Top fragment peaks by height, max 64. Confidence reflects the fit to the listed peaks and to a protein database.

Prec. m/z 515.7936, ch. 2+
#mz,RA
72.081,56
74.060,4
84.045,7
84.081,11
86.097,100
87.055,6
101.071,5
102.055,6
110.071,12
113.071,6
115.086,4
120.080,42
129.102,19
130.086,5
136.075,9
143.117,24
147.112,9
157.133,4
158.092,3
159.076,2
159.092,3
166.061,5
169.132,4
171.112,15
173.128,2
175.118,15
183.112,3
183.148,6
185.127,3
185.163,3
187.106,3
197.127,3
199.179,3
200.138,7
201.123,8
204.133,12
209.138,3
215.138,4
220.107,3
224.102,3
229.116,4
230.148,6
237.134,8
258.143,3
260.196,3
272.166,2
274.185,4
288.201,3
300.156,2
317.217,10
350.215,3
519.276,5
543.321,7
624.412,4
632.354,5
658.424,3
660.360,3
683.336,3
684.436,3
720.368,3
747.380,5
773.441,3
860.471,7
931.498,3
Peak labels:
- L/I immonium, 86.097
- V immonium, 72.081
- a2, 143.117
- y1-H2O, 129.102
- b2, 171.112
- K-NH3 immonium, 84.081
- y1, 147.112
- internal LS, 201.123
- y7, 860.471
- y6, 747.380
- y5, 632.354
- y1-NH3, 130.086
- y4, 519.276
- internal AL-CO, 157.133
- internal LD, 229.116
- internal LS-H2O, 183.112
- internal AL, 185.127
- y8, 931.498
- y2, 260.196
- internal LS-CO, 173.128
- internal ALD, 300.156
Sequence: VALDLSD[+57.0215]LK (prob. 70%)
Measured neutral mass: 1029.573 Da

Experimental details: Source species: Phaeodactylum tricornutum. Conditions of this sample: material: cells. Proteolysis was carried out with trypsin. Which instrument? Q Exactive Plus.